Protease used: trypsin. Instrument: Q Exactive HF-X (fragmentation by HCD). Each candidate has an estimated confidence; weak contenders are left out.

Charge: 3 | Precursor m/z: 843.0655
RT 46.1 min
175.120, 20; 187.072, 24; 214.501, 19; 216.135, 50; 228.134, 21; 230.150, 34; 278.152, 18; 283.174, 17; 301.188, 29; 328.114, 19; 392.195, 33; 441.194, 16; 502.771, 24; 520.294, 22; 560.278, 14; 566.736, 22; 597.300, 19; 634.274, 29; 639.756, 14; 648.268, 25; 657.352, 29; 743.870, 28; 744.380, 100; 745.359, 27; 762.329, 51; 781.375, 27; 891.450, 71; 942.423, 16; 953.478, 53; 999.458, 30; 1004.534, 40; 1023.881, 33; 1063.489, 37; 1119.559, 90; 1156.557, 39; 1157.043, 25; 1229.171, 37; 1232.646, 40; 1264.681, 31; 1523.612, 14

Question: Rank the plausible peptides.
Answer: GESKKDDEENYLDLFSHKNMK (prob. 0.99)

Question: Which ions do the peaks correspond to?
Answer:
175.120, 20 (?); 187.072, 24 (b2); 214.501, 19 (?); 216.135, 50 (int. SK); 228.134, 21 (?); 230.150, 34 (?); 278.152, 18 (y2); 283.174, 17 (?); 301.188, 29 (?); 328.114, 19 (?); 392.195, 33 (y3); 441.194, 16 (?); 502.771, 24 (y8++); 520.294, 22 (y4); 560.278, 14 (y9++); 566.736, 22 (b10++); 597.300, 19 (?); 634.274, 29 (?); 639.756, 14 (b11-NH3++); 648.268, 25 (b11++); 657.352, 29 (y5); 743.870, 28 (?); 744.380, 100 (y6); 745.359, 27 (?); 762.329, 51 (b13++); 781.375, 27 (?); 891.450, 71 (y7); 942.423, 16 (?); 953.478, 53 (?); 999.458, 30 (y16++); 1004.534, 40 (y8); 1023.881, 33 (?); 1063.489, 37 (y17++); 1119.559, 90 (y9); 1156.557, 39 (?); 1157.043, 25 (?); 1229.171, 37 (?); 1232.646, 40 (y10); 1264.681, 31 (?); 1523.612, 14 (?)